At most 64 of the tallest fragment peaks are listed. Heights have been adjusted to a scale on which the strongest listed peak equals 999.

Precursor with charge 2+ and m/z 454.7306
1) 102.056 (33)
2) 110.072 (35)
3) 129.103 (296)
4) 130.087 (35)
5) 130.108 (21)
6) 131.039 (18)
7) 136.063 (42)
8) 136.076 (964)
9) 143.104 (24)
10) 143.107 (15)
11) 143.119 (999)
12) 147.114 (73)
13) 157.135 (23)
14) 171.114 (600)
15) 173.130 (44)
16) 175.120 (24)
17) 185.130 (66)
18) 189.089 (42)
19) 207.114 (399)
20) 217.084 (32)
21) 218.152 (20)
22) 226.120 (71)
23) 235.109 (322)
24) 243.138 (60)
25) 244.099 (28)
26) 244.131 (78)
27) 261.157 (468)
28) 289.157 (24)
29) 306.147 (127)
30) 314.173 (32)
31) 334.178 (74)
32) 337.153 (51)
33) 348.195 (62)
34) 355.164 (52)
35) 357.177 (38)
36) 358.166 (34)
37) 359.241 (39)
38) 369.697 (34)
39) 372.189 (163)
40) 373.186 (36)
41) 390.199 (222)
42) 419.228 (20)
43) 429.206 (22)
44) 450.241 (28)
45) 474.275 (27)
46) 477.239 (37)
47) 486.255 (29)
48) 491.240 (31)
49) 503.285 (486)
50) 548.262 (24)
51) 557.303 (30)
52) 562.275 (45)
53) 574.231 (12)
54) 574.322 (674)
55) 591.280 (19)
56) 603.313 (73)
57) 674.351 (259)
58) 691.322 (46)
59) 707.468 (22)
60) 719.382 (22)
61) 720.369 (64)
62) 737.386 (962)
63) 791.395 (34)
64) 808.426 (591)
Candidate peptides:
#1 AYAEDLAR (very likely)
Mods: none; Cleavages seen: 5 of 7; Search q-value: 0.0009; Precursor neutral mass: 907.447 Da; Order taken from the database: A1-Y2, L6-A7
Ions assigned: 136.076 [immonium Y]; 207.114 [a2]; 235.109 [b2]; 674.351 [y6]; 306.147 [b3]; 603.313 [y5]; 359.241 [y3]; 358.166 [internal EDL]; 102.056 [immonium E]; 474.275 [y4]; 175.120 [y1]

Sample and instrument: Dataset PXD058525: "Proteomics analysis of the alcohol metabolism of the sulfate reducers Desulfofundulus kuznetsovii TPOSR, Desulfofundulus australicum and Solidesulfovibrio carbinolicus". Sample details: material: cells; genotype: wild type; treatment: electron donor: methanol; dose: 20 mM; medium: sulfate basal medium with cobalt and vitamin B12; time: mid-exponential phase. enzyme=trypsin. Setup: Orbitrap Exploris 480, HCD.